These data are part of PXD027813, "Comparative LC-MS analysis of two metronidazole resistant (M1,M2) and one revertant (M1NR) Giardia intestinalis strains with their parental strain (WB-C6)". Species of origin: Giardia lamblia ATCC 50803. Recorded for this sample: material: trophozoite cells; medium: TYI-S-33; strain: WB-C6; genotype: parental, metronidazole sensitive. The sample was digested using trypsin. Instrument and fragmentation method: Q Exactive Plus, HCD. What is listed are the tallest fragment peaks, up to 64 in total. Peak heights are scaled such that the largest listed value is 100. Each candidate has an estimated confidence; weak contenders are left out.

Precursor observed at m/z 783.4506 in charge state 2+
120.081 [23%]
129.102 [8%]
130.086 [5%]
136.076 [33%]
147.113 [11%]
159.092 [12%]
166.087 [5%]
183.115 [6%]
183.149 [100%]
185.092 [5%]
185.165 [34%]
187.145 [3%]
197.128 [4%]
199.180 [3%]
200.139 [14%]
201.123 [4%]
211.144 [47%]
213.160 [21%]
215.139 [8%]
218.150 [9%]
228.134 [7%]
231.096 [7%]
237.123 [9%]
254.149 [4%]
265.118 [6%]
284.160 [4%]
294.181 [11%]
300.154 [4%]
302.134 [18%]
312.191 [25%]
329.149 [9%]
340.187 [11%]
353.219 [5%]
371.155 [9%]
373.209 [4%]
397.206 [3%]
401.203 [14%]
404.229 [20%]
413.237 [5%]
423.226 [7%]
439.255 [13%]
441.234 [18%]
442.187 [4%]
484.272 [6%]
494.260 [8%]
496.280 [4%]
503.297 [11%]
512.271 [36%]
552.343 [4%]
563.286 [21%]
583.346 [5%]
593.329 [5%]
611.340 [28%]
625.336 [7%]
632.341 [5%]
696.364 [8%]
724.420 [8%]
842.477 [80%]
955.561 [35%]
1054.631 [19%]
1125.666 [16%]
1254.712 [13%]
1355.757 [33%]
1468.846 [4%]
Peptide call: PITEAVIPLEVWAK 0.99
Modified residues: none | Chemical formula: C75H120N16O20 | Mass error: +0.1 ppm | Backbone bonds with an ion: 12 of 13 | Protein's organism: Giardia intestinalis | Measured neutral mass: 1564.887 Da
Labelled peaks: 147.113 (y1), 218.150 (y2), 404.229 (y3), 503.297 (y4), 632.341 (y5), 842.477 (y7), 955.561 (y8), 1054.631 (y9), 1125.666 (y10), 1254.712 (y11), 1355.757 (y12), 1468.846 (y13), 211.144 (b2), 312.191 (b3), 441.234 (b4), 512.271 (b5), 611.340 (b6), 724.420 (b7), 129.102 (y1-H2O), 130.086 (y1-NH3), 200.139 (y2-H2O), 201.123 (y2-NH3), 294.181 (b3-H2O), 423.226 (b4-H2O), 494.260 (b5-H2O), 593.329 (b6-H2O), 183.149 (a2), 413.237 (a4), 583.346 (a6), 185.165 (int(VI-CO)), 187.145 (int(IT-CO)), 197.128 (int(IT-H2O)), 213.160 (int(VI)), 215.139 (int(IT)), 231.096 (int(TE)), 300.154 (int(EAV)), 302.134 (int(TEA)), 340.187 (int(PLE)), 401.203 (int(TEAV)), 439.255 (int(PLEV)), 625.336 (int(PLEVW)), 159.092 (imm. W)